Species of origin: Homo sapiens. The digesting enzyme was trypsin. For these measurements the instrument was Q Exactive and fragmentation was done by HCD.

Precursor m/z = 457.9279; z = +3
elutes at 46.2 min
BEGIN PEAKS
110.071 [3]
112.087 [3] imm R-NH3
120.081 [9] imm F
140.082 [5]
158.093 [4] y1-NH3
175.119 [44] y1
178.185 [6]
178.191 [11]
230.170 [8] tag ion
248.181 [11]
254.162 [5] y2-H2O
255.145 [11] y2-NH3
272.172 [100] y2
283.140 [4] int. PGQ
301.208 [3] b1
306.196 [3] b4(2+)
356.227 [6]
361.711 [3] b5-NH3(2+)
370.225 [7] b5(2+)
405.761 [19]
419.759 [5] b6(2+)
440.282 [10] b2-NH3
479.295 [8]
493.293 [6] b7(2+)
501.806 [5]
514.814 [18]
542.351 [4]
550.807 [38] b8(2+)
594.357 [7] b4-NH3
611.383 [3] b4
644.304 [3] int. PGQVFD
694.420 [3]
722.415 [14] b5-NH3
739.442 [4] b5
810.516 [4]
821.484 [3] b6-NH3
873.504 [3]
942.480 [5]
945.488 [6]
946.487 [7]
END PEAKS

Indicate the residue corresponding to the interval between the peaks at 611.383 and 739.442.
The gap amounts to 128.059; the matching residue is glutamine (Q) at residue mass 128.059.

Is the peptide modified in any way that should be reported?
Yes. Modification(s): a TMT 6/10/11-plex tag on the N-terminus.

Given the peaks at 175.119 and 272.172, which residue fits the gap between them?
Between the peaks lies a gap of 97.053, matching proline (P), for which the residue mass is 97.053.

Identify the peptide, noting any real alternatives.
(tmt)-ARPGQVFDPR [secure, 99%]

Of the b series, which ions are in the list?
b1, b4, b5, b6, b7 and b8.

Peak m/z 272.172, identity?
The peak at m/z 272.172 is y2: the last 2 residues (PR), charge 1+.

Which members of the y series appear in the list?
y1 and y2.

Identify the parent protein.
Mpv17-like protein 2 (MPV17L2, Q567V2), residues 51 to 60.